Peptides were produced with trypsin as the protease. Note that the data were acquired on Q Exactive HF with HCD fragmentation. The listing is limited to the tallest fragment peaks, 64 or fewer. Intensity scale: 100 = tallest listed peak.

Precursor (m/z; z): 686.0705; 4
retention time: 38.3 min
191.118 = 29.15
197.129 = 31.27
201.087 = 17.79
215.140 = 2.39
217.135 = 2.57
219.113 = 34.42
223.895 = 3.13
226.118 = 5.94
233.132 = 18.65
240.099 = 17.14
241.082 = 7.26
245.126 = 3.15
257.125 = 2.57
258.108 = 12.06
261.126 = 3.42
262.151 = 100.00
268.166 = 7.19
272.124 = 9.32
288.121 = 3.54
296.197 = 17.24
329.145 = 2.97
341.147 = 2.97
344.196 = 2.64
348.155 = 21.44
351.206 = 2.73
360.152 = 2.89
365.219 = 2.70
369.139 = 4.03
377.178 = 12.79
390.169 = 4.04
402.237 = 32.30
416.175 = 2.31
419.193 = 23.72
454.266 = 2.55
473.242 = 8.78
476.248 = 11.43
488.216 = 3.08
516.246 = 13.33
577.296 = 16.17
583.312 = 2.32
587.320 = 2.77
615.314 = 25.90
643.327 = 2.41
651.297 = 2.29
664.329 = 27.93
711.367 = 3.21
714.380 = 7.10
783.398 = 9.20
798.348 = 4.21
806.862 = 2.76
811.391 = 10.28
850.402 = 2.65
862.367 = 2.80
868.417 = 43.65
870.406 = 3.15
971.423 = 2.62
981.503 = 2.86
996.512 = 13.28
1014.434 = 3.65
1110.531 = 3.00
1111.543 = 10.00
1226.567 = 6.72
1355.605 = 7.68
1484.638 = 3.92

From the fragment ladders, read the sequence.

The precursor's neutral mass is 2740.253 Da, given m/z 686.0705 and charge 4+.

y series, reading in from the C-terminus, initial value water plus a proton (19.018):
y2 262.151: +243.133 = possibly D + K, or R + S (order not shown)
y3 377.178: +115.027 = D
y4 476.248: +99.070 = V
y5 577.296: +101.048 = T
y6 664.329: +87.033 = S
y7 811.391: +147.062 = F
y8 868.417: +57.026 = G
y9 996.512: +128.095 = K
y10 1111.543: +115.031 = D
y11 1226.567: +115.024 = D
y12 1355.605: +129.038 = E
y13 1484.638: +129.033 = E
From the final y ion to the whole peptide (MH+): 1256.62 = a stretch of undetermined residues

Take a proton (1.007) as the start and read the b series from the N-terminus:
b2 219.113: +218.106 = possibly A + F (order not shown)
b3 348.155: +129.042 = E
b4 419.193: +71.038 = A
b5 516.246: +97.053 = P
b6 615.314: +99.068 = V
b7 714.380: +99.066 = V

Between the cleavages of b 714.380 and y 1484.638, by the precursor mass: 543.25 = a stretch of undetermined residues

Reading, N- to C-terminus: [gap 218.106]EAPVV[gap 543.25]EEDDKGFSTVD[gap 243.133] (unresolved stretches are given as masses).

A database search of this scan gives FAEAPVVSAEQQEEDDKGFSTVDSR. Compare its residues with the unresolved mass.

The gap of 218.106 is FA, calculated 218.106.
The gap of 543.25 is SAEQQ, calculated 543.229.
The gap of 243.133 is SR, calculated 243.133.
Calculated mass 2740.246 Da; observed 2740.253 Da.

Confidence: very strong
Marked peaks: 262.151 y2+, 377.178 y3+, 476.248 y4+, 577.296 y5+, 664.329 y6+, 811.391 y7+, 868.417 y8+, 996.512 y9+, 1111.543 y10+, 1226.567 y11+, 1355.605 y12+, 1484.638 y13+, 806.862 y14++, 1014.434 y18++, 219.113 b2+, 348.155 b3+, 419.193 b4+, 516.246 b5+, 615.314 b6+, 714.380 b7+, 245.126 y2-NH3+, 360.152 y3-NH3+, 850.402 y8-H2O+, 798.348 y14-NH3++, 862.367 y15-NH3++, 783.398 b8-H2O+, 191.118 a2+, 587.320 a6+, 197.129 int(PV), 201.087 int(AE), 240.099 int(EQ-H2O), 257.125 int(QQ), 258.108 int(EQ), 268.166 int(APV), 272.124 int(AEA), 288.121 int(SAE), 296.197 int(PVV), 329.145 int(AEQ), 416.175 int(SAEQ), 454.266 int(PVVSA), 583.312 int(PVVSAE)